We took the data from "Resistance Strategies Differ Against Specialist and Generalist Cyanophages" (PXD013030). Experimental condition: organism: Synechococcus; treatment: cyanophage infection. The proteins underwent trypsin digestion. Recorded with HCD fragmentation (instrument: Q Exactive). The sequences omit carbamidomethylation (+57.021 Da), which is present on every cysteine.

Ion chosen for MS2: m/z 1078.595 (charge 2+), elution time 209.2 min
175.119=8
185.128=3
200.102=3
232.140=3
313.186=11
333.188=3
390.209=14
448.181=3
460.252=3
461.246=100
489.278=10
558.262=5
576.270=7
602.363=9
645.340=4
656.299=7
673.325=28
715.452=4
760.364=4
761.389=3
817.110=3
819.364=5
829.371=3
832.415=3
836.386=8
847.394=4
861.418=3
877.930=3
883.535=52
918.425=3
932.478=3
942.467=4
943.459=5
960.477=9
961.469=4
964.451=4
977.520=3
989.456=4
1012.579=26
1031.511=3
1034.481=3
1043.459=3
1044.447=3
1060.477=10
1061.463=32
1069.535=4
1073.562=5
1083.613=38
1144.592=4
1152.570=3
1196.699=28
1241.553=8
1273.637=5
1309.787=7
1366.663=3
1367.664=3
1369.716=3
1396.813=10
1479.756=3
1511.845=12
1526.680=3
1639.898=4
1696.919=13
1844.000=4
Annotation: 175.119 = y1 +R, 390.209 = y3 +SQ, 489.278 = y4 +V, 602.363 = y5 +L, 715.452 = y6 +L, 883.535 = y8 +PA, 1012.579 = y9 +E, 1083.613 = y10 +A, 1196.699 = y11 +L, 1309.787 = y12 +L, 1396.813 = y13 +S, 1511.845 = y14 +D, 1639.898 = y15 +Q, 1696.919 = y16 +G, 1844.000 = y17 +F, 185.128 = b2 +LA, 313.186 = b3 +Q, 460.252 = b4 +F, 645.340 = b6 +GQ, 760.364 = b7 +D, 847.394 = b8 +S, 960.477 = b9 +L, 1073.562 = b10 +L, 1144.592 = b11 +A, 1273.637 = b12 +E, 977.520 = y18-H2O++, 942.467 = b9-H2O, 943.459 = b9-NH3, 932.478 = a9, 200.102 = AQ internal, 448.181 = FGQD internal
Candidate peptides: {"LAQFGQDSLLAEPALLVSQR": "90%"}
Modifications: none | Calculated mass: 2155.1637 Da | Intensity explained: 53%